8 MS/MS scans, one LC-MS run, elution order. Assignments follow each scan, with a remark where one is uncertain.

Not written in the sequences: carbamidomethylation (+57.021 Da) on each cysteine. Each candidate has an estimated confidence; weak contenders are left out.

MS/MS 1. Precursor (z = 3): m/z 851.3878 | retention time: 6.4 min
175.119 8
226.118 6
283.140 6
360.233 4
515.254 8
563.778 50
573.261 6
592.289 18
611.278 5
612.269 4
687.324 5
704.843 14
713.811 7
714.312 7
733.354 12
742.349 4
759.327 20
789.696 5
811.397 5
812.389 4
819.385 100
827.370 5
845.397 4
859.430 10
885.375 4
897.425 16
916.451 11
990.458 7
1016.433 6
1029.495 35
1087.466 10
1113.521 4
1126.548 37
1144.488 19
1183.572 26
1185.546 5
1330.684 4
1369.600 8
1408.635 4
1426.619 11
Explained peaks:
y1 +R	175.119
y3 +GK	360.233
y8	859.430
y9 +G	916.451
y10 +P[Oxidation]	1029.495
y10²⁺	515.254
y11 +P	1126.548
y11²⁺	563.778
y12 +G	1183.572
y12²⁺	592.289
y14²⁺ +PQ	704.843
y15²⁺ +G	733.354
y17²⁺ +SA	812.389
y19²⁺ +P[Oxidation]G	897.425
y21²⁺ +GE	990.458
b6	573.261
b8 +GE	759.327
b11 +P[Oxidation]GS	1016.433
b12 +A	1087.466
b13 +G	1144.488
b15 +PQ	1369.600
b16 +G	1426.619
b16²⁺	713.811
b7-H2O	612.269
p-H2O³⁺	845.397
internal PQ	226.118
internal GPQ	283.140
b16²⁺ isotope	714.312
Assignment: GESGNKGEP[Oxidation]GSAGPQGPP[Oxidation]GPSGEEGKR - likely, 70%

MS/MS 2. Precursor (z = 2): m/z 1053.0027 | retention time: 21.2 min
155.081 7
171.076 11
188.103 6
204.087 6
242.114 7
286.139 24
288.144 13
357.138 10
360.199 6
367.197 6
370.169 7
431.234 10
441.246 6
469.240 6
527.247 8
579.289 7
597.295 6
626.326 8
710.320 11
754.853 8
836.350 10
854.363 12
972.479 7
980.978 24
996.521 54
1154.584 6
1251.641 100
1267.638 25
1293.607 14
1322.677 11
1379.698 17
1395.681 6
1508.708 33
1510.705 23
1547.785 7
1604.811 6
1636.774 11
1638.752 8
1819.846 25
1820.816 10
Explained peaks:
y3 +GQR	360.199
y4 +A	431.234
y10	996.521
y12 +GT	1154.584
y13 +P	1251.641
y13²⁺	626.326
y14 +A	1322.677
y15 +G	1379.698
y17 +PA	1547.785
y18 +G	1604.811
y22²⁺	980.978
b11	854.363
b11-H2O	836.350
internal GP	155.081
internal P[Oxidation]G	171.076
internal P[Oxidation]GA	242.114
internal P[Oxidation]GAD	357.138
Assignment: GSP[Oxidation]GADGPAGAPGTP[Oxidation]GPQGIAGQR - long shot, 35%

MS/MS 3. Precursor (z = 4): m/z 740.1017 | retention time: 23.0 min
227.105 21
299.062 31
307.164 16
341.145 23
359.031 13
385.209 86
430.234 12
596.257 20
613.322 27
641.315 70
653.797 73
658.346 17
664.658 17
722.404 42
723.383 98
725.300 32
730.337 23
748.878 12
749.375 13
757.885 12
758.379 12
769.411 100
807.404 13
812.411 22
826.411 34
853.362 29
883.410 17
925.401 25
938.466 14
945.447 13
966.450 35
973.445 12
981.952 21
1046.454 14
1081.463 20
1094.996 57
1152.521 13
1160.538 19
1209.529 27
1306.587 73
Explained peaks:
y4	596.257
y5 +E	725.300
y6 +Q	853.362
y7 +L	966.450
y8 +D	1081.463
y9 +A	1152.521
y10 +G	1209.529
y11 +P	1306.587
y11²⁺	653.797
b5	641.315
b6 +K	769.411
b6²⁺	385.209
a5	613.322
internal PE	227.105
internal PGAD	341.145
Assignment: SRYPHKPEIN[Deamidated]STTHPGADLQENFCR with an M+2 precursor - likely, 80% / SRYPHKPEINSTTHPGADLQENFCR with an M+3 precursor - long shot, 5%
Either deamidation, or the instrument picked a heavier isotope.

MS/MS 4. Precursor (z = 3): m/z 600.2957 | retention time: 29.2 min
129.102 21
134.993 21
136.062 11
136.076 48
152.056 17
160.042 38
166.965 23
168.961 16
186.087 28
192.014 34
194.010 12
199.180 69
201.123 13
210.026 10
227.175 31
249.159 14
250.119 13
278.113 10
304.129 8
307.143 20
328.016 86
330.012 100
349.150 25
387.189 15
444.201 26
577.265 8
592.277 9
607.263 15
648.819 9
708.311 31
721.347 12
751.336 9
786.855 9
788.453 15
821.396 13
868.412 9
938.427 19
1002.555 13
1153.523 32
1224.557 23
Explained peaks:
y2 +CK	307.143
y3 +H	444.201
y4 +Y	607.263
y5 +T	708.311
y6 +I	821.396
b2 +LL	227.175
y1-H2O	129.102
a2	199.180
internal ANY	349.150
imm. Y	136.076
Assignment: LLANYASQN[Deamidated]ITYHCK with an M+2 precursor - toss-up, 45% / LLAN[Deamidated]YASQNITYHCK with an M+2 precursor - long shot, 35% / LLANYASQ[Deamidated]NITYHCK with an M+2 precursor - long shot, 10%

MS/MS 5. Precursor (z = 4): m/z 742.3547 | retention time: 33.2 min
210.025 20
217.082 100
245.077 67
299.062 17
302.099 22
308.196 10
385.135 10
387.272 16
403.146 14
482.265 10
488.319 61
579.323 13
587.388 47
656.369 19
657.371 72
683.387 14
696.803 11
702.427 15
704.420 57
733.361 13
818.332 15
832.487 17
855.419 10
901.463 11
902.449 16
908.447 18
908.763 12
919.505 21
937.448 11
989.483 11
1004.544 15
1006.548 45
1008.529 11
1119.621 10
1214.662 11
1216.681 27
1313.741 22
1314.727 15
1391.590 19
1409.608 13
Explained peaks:
y3 +VLR	387.272
y4 +T	488.319
y5 +V	587.388
y9	1004.544
y11 +PI	1214.662
y12²⁺ +P	656.369
b2 +DE	245.077
b3 +G	302.099
b4 +T	403.146
b4-H2O	385.135
b15-H2O²⁺	818.332
a2	217.082
internal PPI	308.196
Assignment: DEGTYTCALHHSGHSPPISSQN[Deamidated]VTVLR with an M+2 precursor - very likely, 90%
Elemental formula: C125H194N38O44S
Calculated monoisotopic mass: 2963.3832 Da

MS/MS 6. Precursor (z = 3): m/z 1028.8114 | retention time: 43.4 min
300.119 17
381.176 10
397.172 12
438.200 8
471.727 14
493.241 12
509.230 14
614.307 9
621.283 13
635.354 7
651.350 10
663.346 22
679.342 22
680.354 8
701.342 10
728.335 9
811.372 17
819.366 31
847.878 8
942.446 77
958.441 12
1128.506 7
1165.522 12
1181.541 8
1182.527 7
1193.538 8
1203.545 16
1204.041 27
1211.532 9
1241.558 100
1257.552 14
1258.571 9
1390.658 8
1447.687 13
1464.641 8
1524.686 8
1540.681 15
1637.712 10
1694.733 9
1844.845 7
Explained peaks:
y6	614.307
y7 +S	701.342
y10 +P[Oxidation]GA	942.446
y10²⁺	471.727
y12 +GE	1128.506
y13 +P[Oxidation]	1241.558
y13²⁺	621.283
y16 +P[Oxidation]GE	1540.681
y17 +P	1637.712
y17²⁺	819.366
y18 +G	1694.733
y18²⁺	847.878
y25²⁺	1211.532
b8	663.346
b15	1390.658
b16 +G	1447.687
a8	635.354
internal P[Oxidation]GE	300.119
internal PP[Oxidation]GE	397.172
internal P[Oxidation]GPPGA	493.241
Assignment: GLP[Oxidation]GPPGAP[Oxidation]GPQGFQGPP[Oxidation]GEP[Oxidation]GEP[Oxidation]GASGPMGPR - long shot, 35%

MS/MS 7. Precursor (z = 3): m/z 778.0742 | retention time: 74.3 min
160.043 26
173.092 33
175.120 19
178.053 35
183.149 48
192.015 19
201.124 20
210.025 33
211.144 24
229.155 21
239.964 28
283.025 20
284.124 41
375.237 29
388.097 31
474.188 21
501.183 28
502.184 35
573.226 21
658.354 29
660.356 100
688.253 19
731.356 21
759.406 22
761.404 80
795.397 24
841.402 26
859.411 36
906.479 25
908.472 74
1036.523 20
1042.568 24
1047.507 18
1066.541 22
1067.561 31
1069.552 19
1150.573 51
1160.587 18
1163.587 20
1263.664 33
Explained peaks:
y1 +R	175.120
y3 +IS	375.237
y6 +PAN[Deamidated]	658.354
y7 +T	759.406
y8 +F	906.479
b2 +TA	173.092
b8	731.356
b9 +Q	859.411
b11 +PI	1069.552
b9-H2O	841.402
internal PAN[Deamidated]	284.124
Assignment: TAADTTGLQPILNQFTPAN[Deamidated]ISR with an M+2 precursor - toss-up, 55%

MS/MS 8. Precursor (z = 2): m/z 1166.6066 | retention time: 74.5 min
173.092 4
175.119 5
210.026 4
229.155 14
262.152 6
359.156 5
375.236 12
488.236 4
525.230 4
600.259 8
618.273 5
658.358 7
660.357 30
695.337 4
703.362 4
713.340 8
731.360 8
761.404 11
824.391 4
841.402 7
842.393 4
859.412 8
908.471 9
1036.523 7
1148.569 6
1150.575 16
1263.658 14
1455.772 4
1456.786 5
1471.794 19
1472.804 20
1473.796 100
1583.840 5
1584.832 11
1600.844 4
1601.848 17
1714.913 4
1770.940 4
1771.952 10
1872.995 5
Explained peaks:
y1 +R	175.119
y2 +S	262.152
y3 +I	375.236
y6 +PAN[Deamidated]	658.358
y10	1148.569
y13 +PIL	1471.794
b2 +TA	173.092
b4 +AD	359.156
b7 +TTG	618.273
b8 +L	731.360
b9 +Q	859.412
b7-H2O	600.259
b9-H2O	841.402
b9-NH3	842.393
a8	703.362
y13 isotope	1472.804
y13 2nd isotope	1473.796
Assignment: TAADTTGLQPILNQFTPAN[Deamidated]ISR with an M+2 precursor - very likely, 90%
Elemental formula: C101H164N28O35
Calculated monoisotopic mass: 2329.1914 Da

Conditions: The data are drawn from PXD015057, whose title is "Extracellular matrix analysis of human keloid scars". The biological source of the sample is Homo sapiens. Peptides were produced with trypsin as the protease. Mass spectrometer: Q Exactive.